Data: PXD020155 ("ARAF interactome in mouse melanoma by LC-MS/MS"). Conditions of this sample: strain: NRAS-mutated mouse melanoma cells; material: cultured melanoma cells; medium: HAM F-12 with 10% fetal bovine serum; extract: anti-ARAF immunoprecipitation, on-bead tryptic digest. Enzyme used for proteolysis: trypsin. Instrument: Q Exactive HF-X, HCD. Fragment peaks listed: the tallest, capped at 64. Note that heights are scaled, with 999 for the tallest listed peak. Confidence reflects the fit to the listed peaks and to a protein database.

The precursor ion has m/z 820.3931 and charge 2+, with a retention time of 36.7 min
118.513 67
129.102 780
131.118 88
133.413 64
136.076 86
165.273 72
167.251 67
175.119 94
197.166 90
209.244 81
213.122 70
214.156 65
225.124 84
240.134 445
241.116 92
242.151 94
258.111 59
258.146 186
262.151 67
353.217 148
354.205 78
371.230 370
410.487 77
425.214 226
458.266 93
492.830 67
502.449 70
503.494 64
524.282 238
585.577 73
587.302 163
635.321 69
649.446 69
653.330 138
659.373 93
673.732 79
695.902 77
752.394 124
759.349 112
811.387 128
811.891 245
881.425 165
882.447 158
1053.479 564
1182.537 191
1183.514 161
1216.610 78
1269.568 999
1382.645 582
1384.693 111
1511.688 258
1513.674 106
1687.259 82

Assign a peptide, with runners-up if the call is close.
KEISEGDEVEVYSR
Match confidence: confident, 99%
Other candidates: none in contention

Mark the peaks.
y1 = 175.119, y2 = 262.151, y3 = 425.214, y4 = 524.282, y5 = 653.330, y6 = 752.394, y7 = 881.425, y9 = 1053.479, y10 = 1182.537, y11 = 1269.568, y12 = 1382.645, y13 = 1511.688, b2 = 258.146, b3 = 371.230, b4 = 458.266, b5 = 587.302, b7 = 759.349, y5-18 = 635.321, b2-18 = 240.134, b2-17 = 241.116, b3-18 = 353.217, b3-17 = 354.205, precursor-18(2+) = 811.387, precursor-17(2+) = 811.891, imm(Y) = 136.076

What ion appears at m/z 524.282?
The peak at m/z 524.282 belongs to y4, i.e. the last 4 residues (VYSR), charge 1+.

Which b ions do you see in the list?
b2, b3, b4, b5 and b7.

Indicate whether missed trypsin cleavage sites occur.
1, located after K1.

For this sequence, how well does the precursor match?
A theoretical m/z of 820.3941 puts the error at -1.2 ppm.